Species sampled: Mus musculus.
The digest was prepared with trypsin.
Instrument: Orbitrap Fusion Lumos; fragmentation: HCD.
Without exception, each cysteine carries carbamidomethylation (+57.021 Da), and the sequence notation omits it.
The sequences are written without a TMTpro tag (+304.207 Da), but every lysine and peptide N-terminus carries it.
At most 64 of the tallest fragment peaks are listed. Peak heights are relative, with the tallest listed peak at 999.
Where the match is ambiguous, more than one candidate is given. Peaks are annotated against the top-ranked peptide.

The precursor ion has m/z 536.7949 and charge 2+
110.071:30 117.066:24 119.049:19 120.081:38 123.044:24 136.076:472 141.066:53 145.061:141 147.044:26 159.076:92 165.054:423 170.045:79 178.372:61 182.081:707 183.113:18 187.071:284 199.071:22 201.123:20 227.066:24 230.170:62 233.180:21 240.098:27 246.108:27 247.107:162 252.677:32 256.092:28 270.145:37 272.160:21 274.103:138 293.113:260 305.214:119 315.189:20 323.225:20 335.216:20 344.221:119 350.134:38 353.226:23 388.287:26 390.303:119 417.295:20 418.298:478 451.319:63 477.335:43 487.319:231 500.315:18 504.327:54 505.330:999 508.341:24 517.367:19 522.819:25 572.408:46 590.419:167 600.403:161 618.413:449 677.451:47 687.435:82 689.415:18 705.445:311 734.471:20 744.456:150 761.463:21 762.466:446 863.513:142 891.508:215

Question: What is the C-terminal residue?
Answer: Tyrosine [Y].

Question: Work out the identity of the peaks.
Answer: 182.081 (y1+ +Y), 418.298 (b1+ +L), 505.330 (b2+ +S), 618.413 (b3+ +I), 705.445 (b4+ +S), 762.466 (b5+ +G), 891.508 (b6+ +E), 293.113 (y2-H2O+), 350.134 (y3-H2O+), 487.319 (b2-H2O+), 600.403 (b3-H2O+), 687.435 (b4-H2O+), 744.456 (b5-H2O+), 390.303 (a1+), 477.335 (a2+), 590.419 (a3+), 677.451 (a4+), 734.471 (a5+), 863.513 (a6+), 117.066 (internal SG-CO), 145.061 (internal SG), 159.076 (internal GE-CO), 183.113 (internal SI-H2O), 187.071 (internal GE), 201.123 (internal SI), 256.092 (internal SGE-H2O), 274.103 (internal SGE), 136.076 (imm(Y)), 305.214 (intact tag)

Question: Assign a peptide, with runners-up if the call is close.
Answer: LSISGEY - very high

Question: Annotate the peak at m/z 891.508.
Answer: You are looking at b6+ at m/z 891.508, which corresponds to the first 6 residues (LSISGE), charge 1+.

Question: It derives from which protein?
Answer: Alpha-1-antitrypsin 1-1 (Serpina1a, P07758), residues 309 to 315 (not unique: other genes encoding it, 1).

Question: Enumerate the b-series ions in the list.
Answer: b1, b2, b3, b4, b5 and b6.

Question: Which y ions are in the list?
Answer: y1.